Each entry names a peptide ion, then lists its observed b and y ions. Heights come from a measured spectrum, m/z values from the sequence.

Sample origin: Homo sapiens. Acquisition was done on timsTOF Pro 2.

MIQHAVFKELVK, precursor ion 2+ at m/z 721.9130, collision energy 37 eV
359.265 Th / 904 y3
373.190 Th / 695 b3
510.249 Th / 799 b4
581.286 Th / 685 b5
616.403 Th / 695 y5
680.355 Th / 980 b6
763.471 Th / 590 y6
827.423 Th / 790 b7
862.540 Th / 932 y7
933.577 Th / 542 y8
955.518 Th / 999 b8
1070.636 Th / 590 y9
1084.561 Th / 799 b9
1198.694 Th / 552 y10
1296.713 Th / 599 b11

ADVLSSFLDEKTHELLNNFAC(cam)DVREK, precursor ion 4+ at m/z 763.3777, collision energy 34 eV
286.140 Th / 545 b3
399.224 Th / 575 b4
432.257 Th / 373 y3
439.213 Th / 530 y7(2+)
486.256 Th / 999 b5
531.325 Th / 656 y4
569.769 Th / 404 y9(2+)
646.352 Th / 424 y5
683.333 Th / 812 y11(2+)
739.875 Th / 439 y12(2+)
804.396 Th / 146 y13(2+)
806.383 Th / 353 y6
877.420 Th / 439 y7
923.449 Th / 389 y15(2+)
987.497 Th / 202 y16(2+)
1014.008 Th / 298 b18(2+)
1052.018 Th / 373 y17(2+)
1077.510 Th / 404 b10
1087.542 Th / 232 b19(2+)
1109.531 Th / 661 y18(2+)
1138.531 Th / 515 y9
1166.073 Th / 419 y19(2+)
1252.574 Th / 131 y10
1283.124 Th / 328 y21(2+)
1326.640 Th / 383 y22(2+)
1478.742 Th / 389 y12

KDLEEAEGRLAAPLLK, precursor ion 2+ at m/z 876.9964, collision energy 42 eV
373.281 Th / 431 y3
470.334 Th / 257 y4
486.256 Th / 953 b4
612.408 Th / 596 y6
686.336 Th / 779 b6
938.615 Th / 999 y9
1067.657 Th / 944 y10
1283.659 Th / 532 b12